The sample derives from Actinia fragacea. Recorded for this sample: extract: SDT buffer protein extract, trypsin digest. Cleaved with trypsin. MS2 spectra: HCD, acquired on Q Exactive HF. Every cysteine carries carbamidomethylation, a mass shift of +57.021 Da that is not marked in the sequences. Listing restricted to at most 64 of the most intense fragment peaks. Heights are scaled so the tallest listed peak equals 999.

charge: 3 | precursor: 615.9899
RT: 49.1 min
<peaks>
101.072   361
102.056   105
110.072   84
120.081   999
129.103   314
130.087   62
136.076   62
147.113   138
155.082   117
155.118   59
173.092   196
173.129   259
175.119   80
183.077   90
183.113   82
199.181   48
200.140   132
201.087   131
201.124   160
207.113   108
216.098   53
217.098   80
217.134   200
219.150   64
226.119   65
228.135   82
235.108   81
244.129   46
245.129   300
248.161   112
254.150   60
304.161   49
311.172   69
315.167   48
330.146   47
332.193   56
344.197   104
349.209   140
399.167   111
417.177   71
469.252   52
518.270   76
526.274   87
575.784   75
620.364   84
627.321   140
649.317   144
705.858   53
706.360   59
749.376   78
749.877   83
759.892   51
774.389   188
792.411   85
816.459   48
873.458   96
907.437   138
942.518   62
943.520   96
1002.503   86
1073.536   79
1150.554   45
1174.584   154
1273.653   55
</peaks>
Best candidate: LSQPFVTAEVFTGHQGK 99%
Precursor error: +3.1 ppm
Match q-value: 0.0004
Protein: ATP synthase subunit beta (LOC116305101, A0A6P8IV21)
Location: 492-508
Neutral mass: 1844.948 Da
Cleavage: one end was not made by the enzyme
Residues the ladder does not order: L1-S2, Q3-F5, Q15-G16
Fragment matches: Imm-Q at 101.072, Imm-E at 102.056, Imm-H at 110.072, Imm-F at 120.081, y1-H2O at 129.103, y1-NH3 at 130.087, y1 at 147.113, a2 at 173.129, b2-H2O at 183.113, b2 at 201.124, b3-H2O at 311.172, y3-NH3 at 315.167, y3 at 332.193, PFV internal at 344.197, y4 at 469.252, y5 at 526.274, y6 at 627.321, b14-NH3++ at 749.376, b14-NH3++ isotope at 749.877, y7 at 774.389, y8 at 873.458, y9 at 1002.503, y10 at 1073.536, y11 at 1174.584, y12 at 1273.653